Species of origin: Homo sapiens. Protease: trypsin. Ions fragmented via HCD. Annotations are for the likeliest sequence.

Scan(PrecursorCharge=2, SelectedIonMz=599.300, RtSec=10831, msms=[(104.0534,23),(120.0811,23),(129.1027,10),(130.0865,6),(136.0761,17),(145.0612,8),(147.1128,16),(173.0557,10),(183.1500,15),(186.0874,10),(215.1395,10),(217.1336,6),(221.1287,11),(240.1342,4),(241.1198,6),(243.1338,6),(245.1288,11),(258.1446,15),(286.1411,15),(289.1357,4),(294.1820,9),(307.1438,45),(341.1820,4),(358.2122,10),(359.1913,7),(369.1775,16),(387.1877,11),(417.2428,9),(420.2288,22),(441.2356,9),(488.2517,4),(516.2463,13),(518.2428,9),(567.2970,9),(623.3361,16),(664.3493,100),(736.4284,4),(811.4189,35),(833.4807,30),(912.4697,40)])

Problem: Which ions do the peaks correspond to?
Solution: 147.1128 [y1+]; 307.1438 [y2+]; 420.2288 [y3+]; 567.2970 [y4+]; 664.3493 [y5+]; 811.4189 [y6+]; 912.4697 [y7+]; 173.0557 [b2+]; 286.1411 [b3+]; 387.1877 [b4+]; 129.1027 [y1-H2O+]; 130.0865 [y1-NH3+]; 289.1357 [y2-H2O+]; 369.1775 [b4-H2O+]; 516.2463 [b5-H2O+]; 145.0612 [a2+]; 258.1446 [a3+]; 359.1913 [a4+]; 215.1395 [int LT]; 217.1336 [int FP-CO]; 245.1288 [int FP]; 358.2122 [int PFI]; 518.2428 [int PFIC[Carbamidomethyl]]; 120.0811 [immonium F]

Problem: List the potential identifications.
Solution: N[Deamidated]GLTFPFIC[Carbamidomethyl]K
Match probability: 90%

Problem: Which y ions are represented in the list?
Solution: y1, y2, y3, y4, y5, y6 and y7.

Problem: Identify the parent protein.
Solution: Inositol-tetrakisphosphate 1-kinase (ITPK1, Q13572), residues 148 to 157.

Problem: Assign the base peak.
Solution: m/z 664.3493 is labelled y5+, which refers to the last 5 residues (PFICK), charge 1+.